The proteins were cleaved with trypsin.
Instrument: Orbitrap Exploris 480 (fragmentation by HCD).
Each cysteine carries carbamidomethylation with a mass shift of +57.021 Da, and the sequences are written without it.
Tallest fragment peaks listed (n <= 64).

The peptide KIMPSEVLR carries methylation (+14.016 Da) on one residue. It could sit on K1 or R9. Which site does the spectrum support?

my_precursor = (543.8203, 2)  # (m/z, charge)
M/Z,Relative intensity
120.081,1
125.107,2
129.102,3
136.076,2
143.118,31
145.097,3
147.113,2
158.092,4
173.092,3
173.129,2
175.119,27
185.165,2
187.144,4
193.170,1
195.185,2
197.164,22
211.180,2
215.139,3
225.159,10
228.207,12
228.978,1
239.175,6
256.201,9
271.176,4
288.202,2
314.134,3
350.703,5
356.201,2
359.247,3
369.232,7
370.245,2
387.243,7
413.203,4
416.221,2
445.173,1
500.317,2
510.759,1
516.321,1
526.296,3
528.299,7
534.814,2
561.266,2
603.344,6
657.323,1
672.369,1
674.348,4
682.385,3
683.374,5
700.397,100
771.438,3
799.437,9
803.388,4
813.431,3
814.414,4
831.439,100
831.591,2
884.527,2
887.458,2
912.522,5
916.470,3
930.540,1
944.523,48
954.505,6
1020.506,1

Ion(s) y6 at 700.397, y7 at 831.439 and y8 at 944.523: match for K1, no match for R9. Site assignment: K1 (K(me)IMPSEVLR).

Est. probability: 0.90
Fragment matches:
m/z 175.119: y1
m/z 288.202: y2
m/z 603.344: y5
m/z 700.397: y6
m/z 350.703: y6²⁺
m/z 831.439: y7
m/z 416.221: y7²⁺
m/z 944.523: y8
m/z 256.201: b2
m/z 387.243: b3
m/z 799.437: b7
m/z 912.522: b8
m/z 158.092: y1-NH3
m/z 271.176: y2-NH3
m/z 370.245: y3-NH3
m/z 682.385: y6-H2O
m/z 683.374: y6-NH3
m/z 813.431: y7-H2O
m/z 814.414: y7-NH3
m/z 239.175: b2-NH3
m/z 369.232: b3-H2O
m/z 228.207: a2
m/z 359.247: a3
m/z 771.438: a7
m/z 884.527: a8
m/z 534.814: precursor-H2O²⁺
m/z 314.134: internal PSE
m/z 413.203: internal PSEV
m/z 445.173: internal MPSE